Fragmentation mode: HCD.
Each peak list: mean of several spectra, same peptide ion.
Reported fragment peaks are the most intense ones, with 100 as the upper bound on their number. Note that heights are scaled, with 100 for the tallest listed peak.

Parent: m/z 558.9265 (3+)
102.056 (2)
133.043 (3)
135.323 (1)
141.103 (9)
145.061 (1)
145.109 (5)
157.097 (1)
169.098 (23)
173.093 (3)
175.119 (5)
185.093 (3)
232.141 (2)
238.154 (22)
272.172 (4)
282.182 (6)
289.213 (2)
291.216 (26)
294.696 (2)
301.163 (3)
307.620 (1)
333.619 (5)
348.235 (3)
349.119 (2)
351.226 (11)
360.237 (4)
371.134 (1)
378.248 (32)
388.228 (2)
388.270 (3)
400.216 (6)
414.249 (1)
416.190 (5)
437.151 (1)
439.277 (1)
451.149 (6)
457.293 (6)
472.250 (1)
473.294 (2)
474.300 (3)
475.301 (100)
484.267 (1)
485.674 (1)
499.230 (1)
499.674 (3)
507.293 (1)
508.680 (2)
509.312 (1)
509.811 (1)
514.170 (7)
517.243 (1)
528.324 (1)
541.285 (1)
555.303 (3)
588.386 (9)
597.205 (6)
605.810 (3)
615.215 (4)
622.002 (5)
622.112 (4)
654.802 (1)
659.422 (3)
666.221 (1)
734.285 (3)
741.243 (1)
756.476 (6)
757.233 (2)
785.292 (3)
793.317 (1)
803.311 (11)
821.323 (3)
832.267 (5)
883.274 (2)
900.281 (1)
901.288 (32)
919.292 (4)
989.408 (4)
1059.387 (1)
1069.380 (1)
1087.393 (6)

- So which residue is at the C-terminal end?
  Lysine, written K.

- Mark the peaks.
  immonium C(cam) at 133.04; PA-CO internal at 141.10; GS internal at 145.06; tag ion at 145.11; SP-CO internal at 157.10; PA internal at 169.10; SP internal at 185.09; b1 at 232.14; y3^2 at 238.15; PAL internal at 282.18; y1 at 291.22; y4^2 at 294.70; b2-H3PO4 at 301.16; y2-H2O at 360.24; y2 at 378.25; b3-H3PO4 at 416.19; y3-H2O at 457.29; y3 at 475.30; b3 at 514.17; b4-H3PO4 at 517.24; y4 at 588.39; b4-H2O at 597.21; b4 at 615.22; y5 at 659.42; b6-H3PO4 at 734.29; y6 at 756.48; b5-H2O at 757.23; b7-H3PO4 at 821.32; b6 at 832.27; b7-H2O at 901.29; b7 at 919.29; b9-H3PO4 at 989.41; a9 at 1059.39; b9-H2O at 1069.38; b9 at 1087.39

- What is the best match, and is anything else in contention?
  (+144.10)-SS(+79.97)DTC(+57.02)GSPALPSK(+144.10)
Assignment confidence: 95%
Alternative assignments: nothing close

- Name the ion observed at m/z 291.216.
  m/z 291.216: y1, the last residue (K), charge 1+.

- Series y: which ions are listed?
  y1, y2, y3, y4, y5 and y6.

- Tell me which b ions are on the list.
  b1, b3, b4, b6, b7 and b9.